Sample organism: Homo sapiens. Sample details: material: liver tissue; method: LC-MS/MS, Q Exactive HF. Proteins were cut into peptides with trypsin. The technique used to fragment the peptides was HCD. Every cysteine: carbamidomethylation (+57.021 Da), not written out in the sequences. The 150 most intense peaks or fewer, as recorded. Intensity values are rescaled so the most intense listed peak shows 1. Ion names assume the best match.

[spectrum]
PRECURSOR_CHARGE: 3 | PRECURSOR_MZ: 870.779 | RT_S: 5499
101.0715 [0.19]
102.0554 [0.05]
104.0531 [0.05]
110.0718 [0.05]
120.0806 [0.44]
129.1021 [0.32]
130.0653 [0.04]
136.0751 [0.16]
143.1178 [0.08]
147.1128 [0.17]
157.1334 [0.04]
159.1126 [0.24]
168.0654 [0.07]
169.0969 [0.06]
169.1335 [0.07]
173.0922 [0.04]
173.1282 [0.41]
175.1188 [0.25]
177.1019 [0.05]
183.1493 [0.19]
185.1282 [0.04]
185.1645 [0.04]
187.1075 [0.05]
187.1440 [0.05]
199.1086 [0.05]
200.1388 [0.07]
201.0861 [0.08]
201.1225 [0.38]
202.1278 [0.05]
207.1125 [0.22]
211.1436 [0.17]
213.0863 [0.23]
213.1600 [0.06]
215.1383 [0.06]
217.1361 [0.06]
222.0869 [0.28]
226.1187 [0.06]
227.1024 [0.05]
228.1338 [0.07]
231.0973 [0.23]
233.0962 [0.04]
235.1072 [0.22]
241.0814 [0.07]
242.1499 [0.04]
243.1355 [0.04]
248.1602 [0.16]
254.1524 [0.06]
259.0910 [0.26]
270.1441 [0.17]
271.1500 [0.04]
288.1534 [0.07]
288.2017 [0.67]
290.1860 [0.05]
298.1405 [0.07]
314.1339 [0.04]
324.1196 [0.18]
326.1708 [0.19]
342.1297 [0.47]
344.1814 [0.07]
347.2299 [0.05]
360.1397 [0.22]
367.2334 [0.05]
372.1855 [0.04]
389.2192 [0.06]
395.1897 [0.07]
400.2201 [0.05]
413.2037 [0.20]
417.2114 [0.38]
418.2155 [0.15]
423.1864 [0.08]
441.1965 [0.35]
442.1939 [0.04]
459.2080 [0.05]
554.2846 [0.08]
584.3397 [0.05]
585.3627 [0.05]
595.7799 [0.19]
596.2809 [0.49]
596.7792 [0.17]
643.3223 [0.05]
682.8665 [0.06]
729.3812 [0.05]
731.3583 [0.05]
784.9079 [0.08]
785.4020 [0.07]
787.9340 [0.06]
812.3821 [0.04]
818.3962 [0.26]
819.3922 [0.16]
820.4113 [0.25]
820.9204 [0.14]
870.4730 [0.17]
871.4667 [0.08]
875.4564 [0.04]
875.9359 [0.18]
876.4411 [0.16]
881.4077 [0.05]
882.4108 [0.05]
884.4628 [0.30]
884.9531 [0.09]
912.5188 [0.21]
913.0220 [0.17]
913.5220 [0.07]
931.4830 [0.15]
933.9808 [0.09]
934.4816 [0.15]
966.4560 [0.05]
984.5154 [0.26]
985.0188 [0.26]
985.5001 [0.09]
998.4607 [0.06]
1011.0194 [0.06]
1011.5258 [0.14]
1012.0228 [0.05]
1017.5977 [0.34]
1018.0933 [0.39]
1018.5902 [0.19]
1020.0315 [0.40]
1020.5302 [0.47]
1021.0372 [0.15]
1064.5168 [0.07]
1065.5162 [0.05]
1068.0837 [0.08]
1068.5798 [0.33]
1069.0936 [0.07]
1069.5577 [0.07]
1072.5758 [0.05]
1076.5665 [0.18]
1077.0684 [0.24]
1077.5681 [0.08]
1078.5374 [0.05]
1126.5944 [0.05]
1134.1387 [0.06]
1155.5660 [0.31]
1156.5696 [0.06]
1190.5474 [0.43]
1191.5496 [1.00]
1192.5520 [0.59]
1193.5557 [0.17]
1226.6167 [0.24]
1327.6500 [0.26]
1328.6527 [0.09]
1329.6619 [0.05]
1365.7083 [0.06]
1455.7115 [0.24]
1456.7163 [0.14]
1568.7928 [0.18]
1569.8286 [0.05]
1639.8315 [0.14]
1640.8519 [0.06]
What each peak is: 175.1188 is y1 +R; 288.2017 is y2 +L; 731.3583 is y6; 818.3962 is y7 +S; 931.4830 is y8 +L; 1155.5660 is y10 +SH; 1226.6167 is y11 +A; 1327.6500 is y12 +T; 1455.7115 is y13 +Q; 1568.7928 is y14 +L; 784.9079 is y14++; 1639.8315 is y15 +A; 820.4113 is y15++; 884.4628 is y16++ +Q; 933.9808 is y17++ +V; 984.5154 is y18++ +T; 1020.0315 is y19++ +A; 1076.5665 is y20++ +L; 259.0910 is b2 +EE; 360.1397 is b3 +T; 459.2080 is b4 +V; 643.3223 is b6 +LA; 875.4564 is y16-H2O++; 875.9359 is y16-NH3++; 1011.0194 is y19-H2O++; 1011.5258 is y19-NH3++; 241.0814 is b2-H2O; 342.1297 is b3-H2O; 441.1965 is b4-H2O; 554.2846 is b5-H2O; 102.0554 is a1; 231.0973 is a2; 400.2201 is internal ATVQ; 101.0715 is imm Q; 110.0718 is imm H; 819.3922 is y7 isotope; 820.9204 is y15++ isotope; 876.4411 is y16-NH3++ isotope; 934.4816 is y17++ isotope; 985.0188 is y18++ isotope; 1012.0228 is y19-NH3++ isotope; 1020.5302 is y19++ isotope; 1021.0372 is y19++ 2nd isotope; 1077.0684 is y20++ isotope; 1077.5681 is y20++ 2nd isotope; 1156.5696 is y10 isotope; 1328.6527 is y12 isotope; 1329.6619 is y12 2nd isotope; 1456.7163 is y13 isotope
Peptide call: EETVLATVQALQTASHLSQQ[Deamidated]ADLR - low; alternatively EETVLATVQALQTASHLSQ[Deamidated]QADLR - low
Too few site-determining ions to place the modification firmly.
Neutral mass: 2609.315 Da